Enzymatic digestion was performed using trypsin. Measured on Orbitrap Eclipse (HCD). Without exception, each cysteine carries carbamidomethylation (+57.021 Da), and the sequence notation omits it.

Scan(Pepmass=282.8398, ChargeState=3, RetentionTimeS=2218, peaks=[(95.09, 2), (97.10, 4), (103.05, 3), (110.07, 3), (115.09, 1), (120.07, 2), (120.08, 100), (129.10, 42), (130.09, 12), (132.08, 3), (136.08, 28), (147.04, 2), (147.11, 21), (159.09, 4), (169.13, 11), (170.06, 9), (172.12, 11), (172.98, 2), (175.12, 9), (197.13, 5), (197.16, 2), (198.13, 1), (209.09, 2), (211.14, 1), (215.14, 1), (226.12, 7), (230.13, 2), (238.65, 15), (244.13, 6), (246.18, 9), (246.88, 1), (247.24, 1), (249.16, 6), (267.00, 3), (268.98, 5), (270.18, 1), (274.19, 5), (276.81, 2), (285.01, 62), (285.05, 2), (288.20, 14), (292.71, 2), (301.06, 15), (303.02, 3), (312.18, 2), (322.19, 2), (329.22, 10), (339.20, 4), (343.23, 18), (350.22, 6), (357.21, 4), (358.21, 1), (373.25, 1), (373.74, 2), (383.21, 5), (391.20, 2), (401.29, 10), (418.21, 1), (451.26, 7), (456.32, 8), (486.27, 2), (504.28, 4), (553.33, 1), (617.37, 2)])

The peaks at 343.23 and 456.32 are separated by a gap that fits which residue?
Spacing 113.09 -> leucine or isoleucine (L/I), residue mass 113.08.

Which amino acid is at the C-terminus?
Lysine, written K.

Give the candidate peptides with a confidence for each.
FDKLPVK (0.99)

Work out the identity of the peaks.
y1 (147.11); y2 (246.18); y3 (343.23); y3++ (172.12); y4 (456.32); y5++ (292.71); y6++ (350.22); b3 (391.20); b4 (504.28); y1-H2O (129.10); y1-NH3 (130.09); b4-H2O (486.27); b4-NH3++ (244.13); int(DKL) (357.21); immonium F (120.08)